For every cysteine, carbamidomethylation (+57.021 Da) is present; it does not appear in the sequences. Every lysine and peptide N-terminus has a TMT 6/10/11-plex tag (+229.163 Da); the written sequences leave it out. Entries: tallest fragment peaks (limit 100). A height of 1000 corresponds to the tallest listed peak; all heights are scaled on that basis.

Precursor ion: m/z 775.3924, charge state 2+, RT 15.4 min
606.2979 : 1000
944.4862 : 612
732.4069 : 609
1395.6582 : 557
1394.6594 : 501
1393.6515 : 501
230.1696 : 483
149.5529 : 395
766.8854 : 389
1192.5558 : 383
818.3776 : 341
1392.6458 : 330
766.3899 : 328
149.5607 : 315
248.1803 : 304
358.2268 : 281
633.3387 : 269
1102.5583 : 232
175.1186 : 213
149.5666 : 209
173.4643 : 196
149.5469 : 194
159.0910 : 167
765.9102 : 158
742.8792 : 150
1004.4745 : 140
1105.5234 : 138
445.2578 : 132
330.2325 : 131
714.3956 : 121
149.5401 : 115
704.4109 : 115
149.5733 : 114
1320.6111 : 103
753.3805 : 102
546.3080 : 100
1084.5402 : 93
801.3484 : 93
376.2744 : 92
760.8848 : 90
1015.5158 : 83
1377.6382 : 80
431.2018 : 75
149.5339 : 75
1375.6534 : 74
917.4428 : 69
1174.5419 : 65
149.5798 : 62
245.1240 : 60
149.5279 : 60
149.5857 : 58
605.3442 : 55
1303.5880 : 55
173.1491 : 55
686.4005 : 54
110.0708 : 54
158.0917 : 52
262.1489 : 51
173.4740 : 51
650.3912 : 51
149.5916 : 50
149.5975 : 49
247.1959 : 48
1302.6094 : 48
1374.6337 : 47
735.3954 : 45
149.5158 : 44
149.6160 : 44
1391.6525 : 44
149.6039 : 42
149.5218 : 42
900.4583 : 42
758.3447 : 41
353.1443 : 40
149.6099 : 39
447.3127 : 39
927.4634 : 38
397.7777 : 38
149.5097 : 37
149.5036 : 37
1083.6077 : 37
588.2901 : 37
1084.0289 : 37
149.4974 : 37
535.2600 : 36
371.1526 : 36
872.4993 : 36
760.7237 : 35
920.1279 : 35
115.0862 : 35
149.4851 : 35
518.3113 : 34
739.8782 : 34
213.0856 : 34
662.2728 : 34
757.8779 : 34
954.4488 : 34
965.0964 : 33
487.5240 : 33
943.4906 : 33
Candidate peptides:
1. QSTSVPDASWSR (confident, 99%)
Modifications: only the fixed ones
Calculated monoisotopic mass: 1548.7735 Da
Error: -2.1 ppm
Matched intensity: 53%
Protein: Meiotically up-regulated protein Msb1/Mug8 domain-containing protein (CTHT_0057410, G0SCJ0)
Location: 345-356
Organism: Chaetomium thermophilum
Order not shown by the fragments: P6-D7
Assignments: y1-NH3 158.0917 | immonium W 159.0910 | y1 175.1186 | internal-PD 213.0856 | intact tag 230.1696 | y2-NH3 245.1240 | y2 262.1489 | a1 330.2325 | b1 358.2268 | internal-PDAS 371.1526 | y3-NH3 431.2018 | b2 445.2578 | a3 518.3113 | y4 535.2600 | b3 546.3080 | y5-H2O 588.2901 | a4 605.3442 | y5 606.2979 | b4 633.3387 | a5 704.4109 | b5-H2O 714.3956 | b5 732.4069 | precursor-H2O 2+ 766.3899 | precursor-NH3 2+ 766.8854 | y7-NH3 801.3484 | y7 818.3776 | y8 917.4428 | b7-NH3 927.4634 | b7 944.4862 | y9 1004.4745 | b8 1015.5158 | b9-H2O 1084.5402 | b9 1102.5583 | y10 1105.5234 | y11-H2O 1174.5419 | y11 1192.5558 | b11 1375.6534

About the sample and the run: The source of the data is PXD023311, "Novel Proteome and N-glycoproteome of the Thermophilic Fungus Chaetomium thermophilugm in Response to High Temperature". Species of origin: Thermochaetoides thermophila. Cleavage enzyme: trypsin. Fragmentation by HCD; spectra measured on Q Exactive Plus.